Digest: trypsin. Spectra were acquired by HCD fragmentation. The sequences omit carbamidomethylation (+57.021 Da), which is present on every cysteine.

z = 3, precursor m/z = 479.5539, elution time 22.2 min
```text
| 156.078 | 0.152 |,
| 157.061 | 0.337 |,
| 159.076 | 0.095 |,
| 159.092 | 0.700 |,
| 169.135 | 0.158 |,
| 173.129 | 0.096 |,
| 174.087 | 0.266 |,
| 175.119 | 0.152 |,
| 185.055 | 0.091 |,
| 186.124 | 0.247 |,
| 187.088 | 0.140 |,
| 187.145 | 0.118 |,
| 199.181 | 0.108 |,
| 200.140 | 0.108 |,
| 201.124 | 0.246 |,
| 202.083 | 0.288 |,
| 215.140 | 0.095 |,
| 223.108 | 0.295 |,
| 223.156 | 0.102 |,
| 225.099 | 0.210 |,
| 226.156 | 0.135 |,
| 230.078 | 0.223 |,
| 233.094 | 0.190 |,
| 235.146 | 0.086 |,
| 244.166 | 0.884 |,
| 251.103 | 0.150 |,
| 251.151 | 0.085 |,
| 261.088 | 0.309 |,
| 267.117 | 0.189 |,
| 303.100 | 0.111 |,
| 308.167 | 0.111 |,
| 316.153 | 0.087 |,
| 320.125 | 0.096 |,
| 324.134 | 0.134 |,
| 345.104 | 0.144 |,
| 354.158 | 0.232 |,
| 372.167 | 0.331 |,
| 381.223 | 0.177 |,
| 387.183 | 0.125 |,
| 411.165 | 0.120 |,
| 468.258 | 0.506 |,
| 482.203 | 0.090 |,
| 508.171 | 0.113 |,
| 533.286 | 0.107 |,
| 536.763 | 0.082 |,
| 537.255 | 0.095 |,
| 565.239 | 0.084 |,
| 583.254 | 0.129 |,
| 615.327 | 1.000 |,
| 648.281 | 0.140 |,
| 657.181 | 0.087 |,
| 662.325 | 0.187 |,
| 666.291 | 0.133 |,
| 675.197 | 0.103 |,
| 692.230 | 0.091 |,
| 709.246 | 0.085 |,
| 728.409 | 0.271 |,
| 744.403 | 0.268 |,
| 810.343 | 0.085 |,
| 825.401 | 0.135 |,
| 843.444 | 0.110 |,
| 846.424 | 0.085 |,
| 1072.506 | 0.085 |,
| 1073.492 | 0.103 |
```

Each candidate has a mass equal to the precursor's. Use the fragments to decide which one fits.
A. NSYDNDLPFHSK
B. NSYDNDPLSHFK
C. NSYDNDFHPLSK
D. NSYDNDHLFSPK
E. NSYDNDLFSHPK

The answer is E, NSYDNDLFSHPK. Matched fragment ions of the b and y series: 8 for A, 6 for B, 6 for C, 7 for D and 11 for E.

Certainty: 0.99
Assignments: 174.087 a2 | 185.055 b2-NH3 | 202.083 b2 | 226.156 y2-H2O | 244.166 y2 | 308.167 y5++ | 345.104 internal DND | 354.158 internal FSH-H2O | 372.167 internal FSH | 381.223 y3 | 468.258 y4 | 508.171 internal YDND | 536.763 y9++ | 615.327 y5 | 709.246 b6 | 728.409 y6 | 843.444 y7 | 1072.506 y9